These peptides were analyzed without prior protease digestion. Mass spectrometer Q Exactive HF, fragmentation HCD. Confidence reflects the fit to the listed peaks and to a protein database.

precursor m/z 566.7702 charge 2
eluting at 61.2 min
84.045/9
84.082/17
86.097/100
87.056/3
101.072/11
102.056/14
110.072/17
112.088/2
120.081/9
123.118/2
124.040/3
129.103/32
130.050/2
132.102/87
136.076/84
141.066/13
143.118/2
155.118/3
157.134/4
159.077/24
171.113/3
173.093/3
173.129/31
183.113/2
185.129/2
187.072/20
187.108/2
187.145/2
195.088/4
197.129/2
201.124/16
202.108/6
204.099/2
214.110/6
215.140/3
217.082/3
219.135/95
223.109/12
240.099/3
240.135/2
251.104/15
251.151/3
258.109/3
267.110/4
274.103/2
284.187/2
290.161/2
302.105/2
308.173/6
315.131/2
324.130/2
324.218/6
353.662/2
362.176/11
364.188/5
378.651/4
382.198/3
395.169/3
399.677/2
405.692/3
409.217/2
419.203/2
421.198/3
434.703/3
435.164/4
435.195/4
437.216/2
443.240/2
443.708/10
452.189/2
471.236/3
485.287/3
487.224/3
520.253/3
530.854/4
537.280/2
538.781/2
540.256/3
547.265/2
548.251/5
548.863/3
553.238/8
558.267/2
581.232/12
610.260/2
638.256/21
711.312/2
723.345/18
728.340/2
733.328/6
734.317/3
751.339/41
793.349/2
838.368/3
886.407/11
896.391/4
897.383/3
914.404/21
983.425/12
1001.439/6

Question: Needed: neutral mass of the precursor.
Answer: Applying (m/z − 1.00728) × 2 yields 1131.526 Da.

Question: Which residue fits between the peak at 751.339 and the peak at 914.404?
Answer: A residue mass of 163.063, that of tyrosine (Y), matches the observed gap of 163.065.

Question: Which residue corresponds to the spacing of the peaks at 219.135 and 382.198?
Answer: A difference of 163.063 is observed; it matches tyrosine (Y), residue mass 163.063.

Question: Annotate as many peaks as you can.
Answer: 84.05: imm(E-H2O); 86.10: imm(L/I); 101.07: imm(Q); 102.06: imm(E); 110.07: imm(H); 132.10: y1; 136.08: imm(Y); 143.12: internal GL-CO; 159.08: a2; 171.11: internal GL; 187.07: b2; 195.09: internal HG; 201.12: y2-H2O; 219.14: y2; 223.11: internal YS-CO; 240.10: internal EQ-H2O; 251.10: internal YS; 258.11: internal EQ; 267.11: internal EH; 308.17: internal HGL; 315.13: b3; 324.13: internal EHG; 364.19: y3-H2O; 382.20: y3; 395.17: internal QEH; 437.22: internal EHGL; 452.19: internal QEHG; 471.24: internal HGLY; 553.24: a5; 581.23: b5; 610.26: a6; 638.26: b6; 723.35: a7; 733.33: b7-H2O; 734.32: b7-NH3; 751.34: b7; 886.41: a8; 896.39: b8-H2O; 897.38: b8-NH3; 914.40: b8; 983.43: b9-H2O; 1001.44: b9

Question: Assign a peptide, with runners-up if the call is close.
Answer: {"GEQEHGLYSL": "90%", "GEQHEGLYSL": "10%"}
These differ by one swap of neighbours.

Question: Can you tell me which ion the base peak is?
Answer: Assignment for m/z 86.097: imm(L/I), i.e. the immonium ion of leucine or isoleucine.

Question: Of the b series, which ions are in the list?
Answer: b2, b3, b5, b6, b7, b8 and b9.